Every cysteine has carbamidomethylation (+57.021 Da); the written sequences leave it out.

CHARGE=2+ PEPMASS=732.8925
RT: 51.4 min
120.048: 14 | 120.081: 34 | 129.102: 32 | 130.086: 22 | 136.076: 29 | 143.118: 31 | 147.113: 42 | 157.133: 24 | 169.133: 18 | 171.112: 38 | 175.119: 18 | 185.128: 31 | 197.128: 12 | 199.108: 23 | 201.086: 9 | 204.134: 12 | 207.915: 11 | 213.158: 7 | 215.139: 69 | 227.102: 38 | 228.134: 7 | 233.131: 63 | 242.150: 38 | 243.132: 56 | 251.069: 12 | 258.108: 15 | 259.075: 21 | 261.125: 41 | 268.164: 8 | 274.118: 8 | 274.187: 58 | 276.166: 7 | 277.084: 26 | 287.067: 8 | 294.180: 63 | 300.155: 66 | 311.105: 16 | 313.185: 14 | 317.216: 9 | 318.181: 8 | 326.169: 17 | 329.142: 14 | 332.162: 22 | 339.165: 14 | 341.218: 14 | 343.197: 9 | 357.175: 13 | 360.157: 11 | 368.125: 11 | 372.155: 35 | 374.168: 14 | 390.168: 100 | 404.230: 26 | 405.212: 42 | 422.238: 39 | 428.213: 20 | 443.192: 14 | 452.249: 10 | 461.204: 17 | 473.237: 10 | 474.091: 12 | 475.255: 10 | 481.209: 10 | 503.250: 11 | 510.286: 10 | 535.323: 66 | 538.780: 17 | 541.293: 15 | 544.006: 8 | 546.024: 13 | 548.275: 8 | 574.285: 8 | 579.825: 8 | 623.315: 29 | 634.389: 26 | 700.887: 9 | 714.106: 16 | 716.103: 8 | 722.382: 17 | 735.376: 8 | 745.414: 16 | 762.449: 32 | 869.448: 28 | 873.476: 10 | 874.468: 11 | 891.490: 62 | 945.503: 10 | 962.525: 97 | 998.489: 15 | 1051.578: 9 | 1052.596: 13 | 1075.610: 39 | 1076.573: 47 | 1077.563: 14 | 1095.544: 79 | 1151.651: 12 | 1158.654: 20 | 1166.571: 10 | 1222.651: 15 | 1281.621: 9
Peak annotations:
120.081  imm F
129.102  y1-H2O
130.086  y1-NH3
147.113  y1
215.139  a2
243.132  b2
294.180  y2
326.169  b3-CH4SO
329.142  AEQ internal
332.162  M[+15.9949]LA internal
339.165  EQV-H2O internal
341.218  QVL internal
357.175  EQV internal
372.155  b3-H2O
390.168  b3
404.230  y3-H2O
405.212  y3-NH3
422.238  y3
428.213  AEQV internal
461.204  EM[+15.9949]LA internal
475.255  a4
503.250  b4
510.286  b5-CH4SO
535.323  y4
574.285  b5
634.389  y5
700.887  parent-CH4SO 2+
745.414  y6-NH3
762.449  y6
873.476  y7-H2O
874.468  y7-NH3
891.490  y7
945.503  y8-NH3
962.525  y8
1075.610  y9
1158.654  y10-CH4SO
1222.651  y10
Top hit: LEM[+15.9949]LAEQVLQFK - 99%
Mods: oxidation on M3
Elemental formula: C66H109N15O20S
Calculated mass: 1463.7694 Da
Intensity explained: 48%
Bond coverage: 10 of 11
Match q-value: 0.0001
Precursor neutral mass: 1463.770 Da

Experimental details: Digestion enzyme: trypsin. Fragmentation: HCD; instrument: Q Exactive.